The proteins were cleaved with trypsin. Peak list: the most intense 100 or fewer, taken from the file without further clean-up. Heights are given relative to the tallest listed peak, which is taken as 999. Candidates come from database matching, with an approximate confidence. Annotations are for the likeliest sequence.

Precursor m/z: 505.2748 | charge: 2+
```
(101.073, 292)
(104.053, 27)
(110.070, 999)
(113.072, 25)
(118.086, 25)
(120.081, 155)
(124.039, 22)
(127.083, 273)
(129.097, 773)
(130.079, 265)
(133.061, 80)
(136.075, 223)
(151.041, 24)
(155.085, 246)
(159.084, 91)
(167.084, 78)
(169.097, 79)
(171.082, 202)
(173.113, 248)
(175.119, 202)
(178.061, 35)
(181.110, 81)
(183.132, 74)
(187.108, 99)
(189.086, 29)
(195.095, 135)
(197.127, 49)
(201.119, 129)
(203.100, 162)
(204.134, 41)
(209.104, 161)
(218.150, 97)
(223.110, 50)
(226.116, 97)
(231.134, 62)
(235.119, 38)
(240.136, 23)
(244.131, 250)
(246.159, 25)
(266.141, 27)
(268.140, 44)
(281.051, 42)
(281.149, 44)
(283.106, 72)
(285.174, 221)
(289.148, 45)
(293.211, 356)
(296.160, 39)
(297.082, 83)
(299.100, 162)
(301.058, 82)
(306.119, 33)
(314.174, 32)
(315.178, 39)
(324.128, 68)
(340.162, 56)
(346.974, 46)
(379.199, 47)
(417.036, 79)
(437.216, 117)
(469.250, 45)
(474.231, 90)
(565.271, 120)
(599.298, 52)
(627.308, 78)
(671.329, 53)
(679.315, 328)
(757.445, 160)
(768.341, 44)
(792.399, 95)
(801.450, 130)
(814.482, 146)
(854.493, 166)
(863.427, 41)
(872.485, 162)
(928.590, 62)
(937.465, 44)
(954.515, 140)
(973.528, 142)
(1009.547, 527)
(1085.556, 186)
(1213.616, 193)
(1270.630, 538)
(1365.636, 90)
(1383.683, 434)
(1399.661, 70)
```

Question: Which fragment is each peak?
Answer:
218.15 y(2) +AK
801.45 y(7)
872.49 y(8) +A
209.10 b(2) +HA
324.13 b(3) +D
437.22 b(4) +I
565.27 b(5) +Q
679.32 b(6) +N
340.16 b(6)++
792.40 b(7) +L
863.43 b(8) +A
306.12 b(3)-H2O
181.11 a(2)
1009.55 precursor
110.07 immonium H

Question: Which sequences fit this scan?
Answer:
1) HADIQNLAK, probability 99%

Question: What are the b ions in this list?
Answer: b2, b3, b4, b5, b6, b7 and b8.